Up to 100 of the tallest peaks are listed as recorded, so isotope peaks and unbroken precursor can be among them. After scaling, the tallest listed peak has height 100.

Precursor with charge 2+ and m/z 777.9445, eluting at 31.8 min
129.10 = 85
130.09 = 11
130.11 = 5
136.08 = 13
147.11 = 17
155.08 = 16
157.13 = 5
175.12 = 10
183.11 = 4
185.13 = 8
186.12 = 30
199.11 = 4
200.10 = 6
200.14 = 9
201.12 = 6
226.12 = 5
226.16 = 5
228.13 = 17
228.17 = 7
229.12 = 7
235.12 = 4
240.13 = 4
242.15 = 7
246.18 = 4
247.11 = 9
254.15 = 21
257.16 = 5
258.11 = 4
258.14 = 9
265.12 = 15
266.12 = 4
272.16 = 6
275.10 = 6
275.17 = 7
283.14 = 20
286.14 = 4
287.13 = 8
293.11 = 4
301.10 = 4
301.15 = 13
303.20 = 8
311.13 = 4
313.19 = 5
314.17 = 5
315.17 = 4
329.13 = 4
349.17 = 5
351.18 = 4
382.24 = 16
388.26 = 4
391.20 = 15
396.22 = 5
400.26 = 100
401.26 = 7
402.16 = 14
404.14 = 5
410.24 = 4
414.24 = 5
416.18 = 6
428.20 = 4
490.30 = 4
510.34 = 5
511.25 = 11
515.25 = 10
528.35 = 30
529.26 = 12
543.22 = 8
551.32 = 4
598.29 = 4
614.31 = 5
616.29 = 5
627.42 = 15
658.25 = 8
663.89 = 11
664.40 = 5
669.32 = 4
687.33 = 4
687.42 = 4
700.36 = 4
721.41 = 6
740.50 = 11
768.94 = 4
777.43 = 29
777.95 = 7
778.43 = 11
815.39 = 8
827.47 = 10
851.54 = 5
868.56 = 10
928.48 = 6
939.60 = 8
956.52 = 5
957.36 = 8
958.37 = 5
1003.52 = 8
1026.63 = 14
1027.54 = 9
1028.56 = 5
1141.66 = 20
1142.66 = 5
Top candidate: LDGKDSAQIVKPGVK [0.99]
PTMs: none; Calculated monoisotopic mass: 1553.8777 Da; Intensity explained: 58%; Cleavages seen: 14 of 14; Measured neutral mass: 1553.874 Da; Order not fixed by the main ion series: none
Fragment annotation:
129.10: y_1-H2O
130.09: y_1-NH3
130.11: y_1-H2O isotope
147.11: y_1
201.12: a_2
228.17: y_2-H2O
229.12: b_2
246.18: y_2
254.15: internal PGV
258.14: a_3
286.14: b_3
287.13: internal SAQ
301.15: internal DGK
303.20: y_3
313.19: internal AQI
382.24: y_4-H2O
396.22: b_4-H2O
400.26: y_4
401.26: y_4 isotope
402.16: internal DSAQ
414.24: b_4
416.18: internal DGKD
511.25: b_5-H2O
528.35: y_5
529.26: b_5
598.29: b_6-H2O
616.29: b_6
627.42: y_6
663.89: y_13++
664.40: y_13++ isotope
669.32: b_7-H2O
687.33: b_7
721.41: y_14++
740.50: y_7
768.94: prec-H2O++
777.95: prec++
815.39: b_8
851.54: y_8-NH3
868.56: y_8
928.48: b_9
939.60: y_9
1026.63: y_10
1027.54: b_10
1028.56: b_10 isotope
1141.66: y_11
1142.66: y_11 isotope

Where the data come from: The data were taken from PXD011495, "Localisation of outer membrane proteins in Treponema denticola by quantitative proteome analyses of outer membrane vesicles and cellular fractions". Derived from Treponema denticola ATCC 35405. Sample conditions: strain: ATCC 35405. The proteins had been digested by trypsin. Measured on Q Exactive.